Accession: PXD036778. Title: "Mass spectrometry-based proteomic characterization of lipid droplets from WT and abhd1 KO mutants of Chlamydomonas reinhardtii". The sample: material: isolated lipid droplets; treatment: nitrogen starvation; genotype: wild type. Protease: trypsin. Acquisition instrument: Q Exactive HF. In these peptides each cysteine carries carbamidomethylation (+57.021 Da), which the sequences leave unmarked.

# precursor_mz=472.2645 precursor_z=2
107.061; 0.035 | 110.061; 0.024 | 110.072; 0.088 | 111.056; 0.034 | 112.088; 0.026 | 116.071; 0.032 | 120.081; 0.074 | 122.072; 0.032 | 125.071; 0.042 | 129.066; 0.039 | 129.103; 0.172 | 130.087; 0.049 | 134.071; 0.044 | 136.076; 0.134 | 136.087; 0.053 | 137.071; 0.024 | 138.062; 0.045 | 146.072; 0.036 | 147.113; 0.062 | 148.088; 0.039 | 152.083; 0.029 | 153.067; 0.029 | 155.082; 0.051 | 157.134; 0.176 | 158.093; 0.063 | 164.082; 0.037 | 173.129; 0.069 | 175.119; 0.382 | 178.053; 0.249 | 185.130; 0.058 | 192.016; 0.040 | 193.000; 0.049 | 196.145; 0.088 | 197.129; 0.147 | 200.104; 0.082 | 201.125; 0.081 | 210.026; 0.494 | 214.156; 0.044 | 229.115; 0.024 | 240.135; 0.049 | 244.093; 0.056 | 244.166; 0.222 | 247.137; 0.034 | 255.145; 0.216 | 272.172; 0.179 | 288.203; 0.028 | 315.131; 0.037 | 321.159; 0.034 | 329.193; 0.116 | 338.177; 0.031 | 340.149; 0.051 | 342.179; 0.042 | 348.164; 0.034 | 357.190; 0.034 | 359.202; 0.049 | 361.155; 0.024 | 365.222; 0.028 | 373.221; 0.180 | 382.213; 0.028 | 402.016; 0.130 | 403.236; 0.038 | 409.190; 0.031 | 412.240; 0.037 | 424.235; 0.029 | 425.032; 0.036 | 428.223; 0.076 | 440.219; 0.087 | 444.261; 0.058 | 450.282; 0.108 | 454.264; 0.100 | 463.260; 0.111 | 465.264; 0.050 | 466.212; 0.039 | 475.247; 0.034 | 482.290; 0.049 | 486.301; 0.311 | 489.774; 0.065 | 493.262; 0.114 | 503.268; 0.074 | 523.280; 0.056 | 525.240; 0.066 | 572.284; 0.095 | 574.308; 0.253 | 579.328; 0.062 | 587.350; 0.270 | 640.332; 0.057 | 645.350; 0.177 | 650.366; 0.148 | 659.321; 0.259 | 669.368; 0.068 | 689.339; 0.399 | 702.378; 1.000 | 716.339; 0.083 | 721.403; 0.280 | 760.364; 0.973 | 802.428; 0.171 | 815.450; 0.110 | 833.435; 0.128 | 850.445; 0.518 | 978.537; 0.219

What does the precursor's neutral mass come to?
942.514 Da, from (m/z − 1.00728) × 2.

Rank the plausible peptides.
QLDTLTPR [near certain, 99%]

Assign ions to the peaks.
imm(R-NH3)	112.088
y1-NH3	158.093
y1	175.119
a2	214.156
y2-NH3	255.145
y2	272.172
b3-NH3	340.149
y3	373.221
b4-H2O	440.219
precursor-H2O++	463.260
y4	486.301
y5	587.350
y6	702.378
y7	815.450

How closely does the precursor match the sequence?
Taking 472.2640 as the calculated m/z, the error equals +1.1 ppm.

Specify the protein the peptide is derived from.
ER membrane protein complex subunit 4 (CHLRE_07g351700v5, A0A2K3DLB9), residues 116 to 123.